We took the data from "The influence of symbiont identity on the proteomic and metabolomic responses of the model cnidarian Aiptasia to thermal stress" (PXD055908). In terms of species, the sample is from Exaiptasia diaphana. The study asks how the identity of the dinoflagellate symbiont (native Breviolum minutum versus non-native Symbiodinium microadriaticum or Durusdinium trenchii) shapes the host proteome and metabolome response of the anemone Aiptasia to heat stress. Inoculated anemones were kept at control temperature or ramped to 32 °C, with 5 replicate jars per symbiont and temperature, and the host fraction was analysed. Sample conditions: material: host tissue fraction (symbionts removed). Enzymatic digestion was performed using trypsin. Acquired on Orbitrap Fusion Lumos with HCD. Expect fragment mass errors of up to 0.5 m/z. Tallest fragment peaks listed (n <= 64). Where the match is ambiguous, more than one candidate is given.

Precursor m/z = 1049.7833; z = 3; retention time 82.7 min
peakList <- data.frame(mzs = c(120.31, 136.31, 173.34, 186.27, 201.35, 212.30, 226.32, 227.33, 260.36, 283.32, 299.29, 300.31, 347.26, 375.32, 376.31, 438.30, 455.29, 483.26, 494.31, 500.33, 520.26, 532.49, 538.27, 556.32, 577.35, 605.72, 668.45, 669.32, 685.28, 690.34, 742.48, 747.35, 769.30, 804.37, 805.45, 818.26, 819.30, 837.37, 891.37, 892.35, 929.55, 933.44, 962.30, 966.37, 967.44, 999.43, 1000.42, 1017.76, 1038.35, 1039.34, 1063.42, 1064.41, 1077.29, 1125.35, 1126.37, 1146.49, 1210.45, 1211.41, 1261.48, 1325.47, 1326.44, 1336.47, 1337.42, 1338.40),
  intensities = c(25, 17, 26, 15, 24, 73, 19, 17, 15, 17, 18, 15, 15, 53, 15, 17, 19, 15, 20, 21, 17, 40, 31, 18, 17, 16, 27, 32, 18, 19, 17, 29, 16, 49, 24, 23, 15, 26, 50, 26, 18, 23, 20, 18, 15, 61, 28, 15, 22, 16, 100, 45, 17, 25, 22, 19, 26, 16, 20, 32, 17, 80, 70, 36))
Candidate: [Carbamidomethyl]-DGPQTFDSQEGAPNYFPNSFSGPC[Carbamidomethyl]DDLK (50%); D[Carbamidomethyl]GPQTFDSQEGAPNYFPNSFSGPC[Carbamidomethyl]DDLK (20%); other (30%)
These differ only in where the modification sits.
Assigned peaks for the leading candidate: y_2 (260.36); y_3 (375.32); y_6 (747.35); y_7 (804.37); y_8 (891.37); y_9 (1038.35); y_10 (1125.35); y_12 (1336.47); y_16++ (929.55); b_4 (455.29); b_5 (556.32); b_7 (818.26); b_5-H2O (538.27); b_6-H2O (685.28); a_3 (299.29); b_14-H2O++ or y_13++ (742.48); imm. Y (136.31); y_3 isotope (376.31); y_7 isotope (805.45); b_7 isotope (819.30); y_8 isotope (892.35); y_9 isotope (1039.34); y_10 isotope (1126.37); y_12 isotope (1337.42)